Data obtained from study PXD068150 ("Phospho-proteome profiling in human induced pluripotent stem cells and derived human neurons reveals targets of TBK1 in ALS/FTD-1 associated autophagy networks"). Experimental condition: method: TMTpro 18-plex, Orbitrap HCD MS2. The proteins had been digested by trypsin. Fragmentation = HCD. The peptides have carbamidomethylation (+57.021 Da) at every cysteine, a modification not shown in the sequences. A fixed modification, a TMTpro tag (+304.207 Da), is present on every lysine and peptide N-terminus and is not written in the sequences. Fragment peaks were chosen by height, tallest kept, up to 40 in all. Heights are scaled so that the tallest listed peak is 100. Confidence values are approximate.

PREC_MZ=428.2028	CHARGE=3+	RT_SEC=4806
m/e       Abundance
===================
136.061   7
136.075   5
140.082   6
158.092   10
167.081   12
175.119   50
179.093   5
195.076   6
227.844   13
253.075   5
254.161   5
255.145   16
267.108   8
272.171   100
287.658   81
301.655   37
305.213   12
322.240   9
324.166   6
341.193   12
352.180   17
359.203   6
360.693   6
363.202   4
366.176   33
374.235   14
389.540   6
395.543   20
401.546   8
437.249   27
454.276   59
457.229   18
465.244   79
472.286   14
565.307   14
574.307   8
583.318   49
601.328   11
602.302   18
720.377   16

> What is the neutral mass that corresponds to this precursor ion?
First m/z − 1.00728, then × 3: 1281.587 Da.

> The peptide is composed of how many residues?
The peptide has 7 residues.

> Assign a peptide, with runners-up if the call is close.
  CHELS[+79.9663]PR | secure, 99%

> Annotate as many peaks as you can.
272.171 [y2], 465.244 [b1], 454.276 [y4-H3PO4], 175.119 [y1], 583.318 [y5-H3PO4], 301.655 [b2++], 366.176 [b3++], 437.249 [a1], 395.543 [p-H3PO4+++], 602.302 [b2], 457.229 [b5-H3PO4++], 255.145 [y2-NH3], 720.377 [y6-H3PO4], 341.193 [y3-H3PO4], 305.213 [intact tag], 158.092 [y1-NH3], 267.108 [int. HE], 574.307 [a2], 360.693 [y6-H3PO4++], 254.161 [y2-H2O]

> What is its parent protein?
Testin (TES, Q9UGI8), residues 164 to 170.

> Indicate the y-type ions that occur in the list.
y1 and y2.

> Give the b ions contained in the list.
b1, b2 and b3.